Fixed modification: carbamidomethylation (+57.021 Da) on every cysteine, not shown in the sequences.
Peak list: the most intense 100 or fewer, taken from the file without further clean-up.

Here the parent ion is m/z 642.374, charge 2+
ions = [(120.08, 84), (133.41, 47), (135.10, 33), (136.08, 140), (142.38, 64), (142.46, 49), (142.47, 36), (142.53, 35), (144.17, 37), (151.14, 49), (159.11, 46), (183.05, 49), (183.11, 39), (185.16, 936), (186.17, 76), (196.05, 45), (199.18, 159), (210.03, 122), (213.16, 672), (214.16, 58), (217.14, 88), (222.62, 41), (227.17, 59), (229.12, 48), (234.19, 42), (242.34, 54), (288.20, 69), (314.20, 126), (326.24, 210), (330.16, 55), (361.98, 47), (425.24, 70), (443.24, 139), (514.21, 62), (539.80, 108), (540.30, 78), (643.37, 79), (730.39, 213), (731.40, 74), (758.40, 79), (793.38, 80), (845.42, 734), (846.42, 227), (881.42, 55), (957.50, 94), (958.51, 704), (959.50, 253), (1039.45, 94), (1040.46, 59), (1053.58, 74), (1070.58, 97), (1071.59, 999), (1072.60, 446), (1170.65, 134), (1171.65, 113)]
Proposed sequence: IVLLDSSLEYK[+4.0251] - 99%
Molecular formula: C59H94[2H]4N12O19
Matched intensity: 74%
Cleavages seen: 8 of 10
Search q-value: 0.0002
Protein's organism: Homo sapiens
Observed mass: 1282.733 Da
Residues the ladder does not order: S6-L8
Matched peaks: y9 (1071.59); a2 (185.16); y7 (845.42); y8 (958.51); b2 (213.16); y9 iso1 (1072.60); y7 iso1 (846.42); y6 (730.39); b3 (326.24); LL-CO internal (199.18); immonium Y (136.08); y3 (443.24); y10 (1170.65); y2 (314.20); y10 iso1 (1171.65); a2 iso1 (186.17); y9-H2O (1053.58); y3-H2O (425.24); LL internal (227.17); b2 iso1 (214.16); SLE internal (330.16); y1 (151.14); LD internal (229.12)

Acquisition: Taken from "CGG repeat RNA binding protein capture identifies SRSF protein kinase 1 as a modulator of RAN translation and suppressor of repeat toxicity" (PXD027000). Biological source: Homo sapiens. Experimental condition: strain: HEK293T; material: cells; extract: FLAG pull-down of PP7-tagged RNA. The proteins had been digested by trypsin. Acquisition: HCD on Orbitrap Fusion.